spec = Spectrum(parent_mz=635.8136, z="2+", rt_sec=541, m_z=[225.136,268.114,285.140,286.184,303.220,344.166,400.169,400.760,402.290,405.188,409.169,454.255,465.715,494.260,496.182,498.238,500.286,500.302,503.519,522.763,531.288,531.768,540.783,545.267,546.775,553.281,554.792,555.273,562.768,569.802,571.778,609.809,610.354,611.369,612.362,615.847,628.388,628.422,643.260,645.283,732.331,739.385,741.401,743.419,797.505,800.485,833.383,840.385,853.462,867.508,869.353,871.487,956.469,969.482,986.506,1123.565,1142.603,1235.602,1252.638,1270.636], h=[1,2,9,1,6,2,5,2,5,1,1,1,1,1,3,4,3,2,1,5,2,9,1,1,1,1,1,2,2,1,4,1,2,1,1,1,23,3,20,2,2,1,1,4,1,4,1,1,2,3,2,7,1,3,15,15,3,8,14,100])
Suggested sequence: FHDQDPEVRK
Confidence in the match: firm, 99%
Alternatives: n/a
Calculated monoisotopic mass: 1269.6102 Da
Error: +1.9 ppm
Matched intensity: 67%
Cleavages seen: 8 of 9
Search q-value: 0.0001
Order not shown by the fragments: P6-E7
Peak identities:
303.22 y_2
402.29 y_3
628.39 y_5
743.42 y_6
871.49 y_7
986.51 y_8
1123.57 y_9
285.14 b_2
400.17 b_3
643.26 b_5
869.35 b_7
562.77 b_9(2+)
611.37 y_5-17
853.46 y_7-18
969.48 y_8-17
553.28 y_9-18(2+)
1270.64 p

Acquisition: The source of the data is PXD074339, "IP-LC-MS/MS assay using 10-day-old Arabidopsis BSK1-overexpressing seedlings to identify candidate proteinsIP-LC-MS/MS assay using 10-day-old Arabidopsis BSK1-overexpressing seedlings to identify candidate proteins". Source organism: Arabidopsis thaliana. The sample: material: seedlings; time: 10 days; extract: anti-GFP immunoprecipitation. Digested with trypsin. These are CID spectra acquired on timsTOF Pro.